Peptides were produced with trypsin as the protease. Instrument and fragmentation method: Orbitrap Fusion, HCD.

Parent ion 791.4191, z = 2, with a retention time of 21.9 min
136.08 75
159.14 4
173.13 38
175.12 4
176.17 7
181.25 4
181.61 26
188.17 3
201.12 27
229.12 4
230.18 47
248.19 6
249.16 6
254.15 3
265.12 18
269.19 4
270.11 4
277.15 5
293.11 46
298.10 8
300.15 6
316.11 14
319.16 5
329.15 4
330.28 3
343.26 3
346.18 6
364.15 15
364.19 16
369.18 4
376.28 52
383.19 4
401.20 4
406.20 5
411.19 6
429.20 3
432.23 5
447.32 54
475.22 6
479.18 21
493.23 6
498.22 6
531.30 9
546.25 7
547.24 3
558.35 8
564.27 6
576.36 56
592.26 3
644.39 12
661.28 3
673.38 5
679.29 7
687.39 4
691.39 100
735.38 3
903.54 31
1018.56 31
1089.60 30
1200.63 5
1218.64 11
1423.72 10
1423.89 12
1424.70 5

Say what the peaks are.
m/z 691.39: y4
m/z 136.08: immonium Y
m/z 576.36: y3
m/z 447.32: y2
m/z 376.28: y1
m/z 293.11: internal YE
m/z 173.13: a2
m/z 903.54: y6
m/z 1018.56: y7
m/z 1089.60: y8
m/z 201.12: b2
m/z 479.18: internal YEAD
m/z 265.12: internal YE-CO
m/z 364.19: b3
m/z 364.15: internal YEA
m/z 316.11: internal EAD
m/z 1218.64: y9
m/z 558.35: y3-H2O
m/z 298.10: internal EAD-H2O
m/z 679.29: b6
m/z 546.25: b5-H2O
m/z 564.27: b5
m/z 475.22: b4-H2O
m/z 300.15: internal ADL
m/z 249.16: internal LY-CO
m/z 493.23: b4
m/z 346.18: b3-H2O
m/z 673.38: y4-H2O
m/z 1200.63: y9-H2O
m/z 277.15: internal LY
m/z 406.20: internal LYE
m/z 229.12: internal DL
m/z 661.28: b6-H2O
m/z 429.20: internal EADL

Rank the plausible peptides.
1) SLYEADLVDEAK(+229.16) | 99%

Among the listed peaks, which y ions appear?
y1, y2, y3, y4, y6, y7, y8 and y9.

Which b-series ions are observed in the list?
b2, b3, b4, b5 and b6.